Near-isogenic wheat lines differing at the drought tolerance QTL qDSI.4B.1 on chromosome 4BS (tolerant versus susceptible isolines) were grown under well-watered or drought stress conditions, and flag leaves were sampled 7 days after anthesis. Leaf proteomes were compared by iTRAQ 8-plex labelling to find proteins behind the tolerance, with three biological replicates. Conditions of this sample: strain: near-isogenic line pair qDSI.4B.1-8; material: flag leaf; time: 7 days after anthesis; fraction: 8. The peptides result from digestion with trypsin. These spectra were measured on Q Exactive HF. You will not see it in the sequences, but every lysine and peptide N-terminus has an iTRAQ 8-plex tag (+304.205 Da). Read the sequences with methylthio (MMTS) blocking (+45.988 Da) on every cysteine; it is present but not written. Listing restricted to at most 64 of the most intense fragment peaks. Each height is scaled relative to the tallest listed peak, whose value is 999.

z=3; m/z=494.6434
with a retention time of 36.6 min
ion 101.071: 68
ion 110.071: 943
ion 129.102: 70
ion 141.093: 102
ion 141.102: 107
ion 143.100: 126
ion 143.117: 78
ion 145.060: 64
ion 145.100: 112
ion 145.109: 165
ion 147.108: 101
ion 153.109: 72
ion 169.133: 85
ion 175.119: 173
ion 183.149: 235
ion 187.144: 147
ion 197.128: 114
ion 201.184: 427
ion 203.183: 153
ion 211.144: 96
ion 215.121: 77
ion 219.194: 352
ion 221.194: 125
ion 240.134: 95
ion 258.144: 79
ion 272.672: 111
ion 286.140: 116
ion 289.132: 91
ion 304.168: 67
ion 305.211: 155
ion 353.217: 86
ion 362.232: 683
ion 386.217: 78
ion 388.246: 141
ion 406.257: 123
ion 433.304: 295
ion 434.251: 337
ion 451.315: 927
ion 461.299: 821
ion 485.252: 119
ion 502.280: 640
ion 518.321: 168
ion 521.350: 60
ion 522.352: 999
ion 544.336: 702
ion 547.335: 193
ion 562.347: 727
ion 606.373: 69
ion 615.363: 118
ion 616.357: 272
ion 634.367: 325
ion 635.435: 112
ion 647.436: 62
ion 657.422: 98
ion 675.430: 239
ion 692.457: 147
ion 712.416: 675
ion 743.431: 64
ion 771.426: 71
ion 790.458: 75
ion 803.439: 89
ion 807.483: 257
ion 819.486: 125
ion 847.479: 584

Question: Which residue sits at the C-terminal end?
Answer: Lysine (K)

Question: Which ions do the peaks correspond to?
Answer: 522.352: y2, 451.315: y1, 461.299: b2, 562.347: b3, 544.336: b3-H2O, 362.232: b1, 847.479: b6, 433.304: a2, 807.483: y5, 675.430: b4, 305.211: intact tag, 692.457: y4, 819.486: a6, 286.140: internal LN[+0.9840]G, 635.435: y3, 657.422: b4-H2O, 790.458: b5, 647.436: a4

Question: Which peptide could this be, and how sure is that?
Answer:
1. GVTLN[+0.9840]GLAK (99%)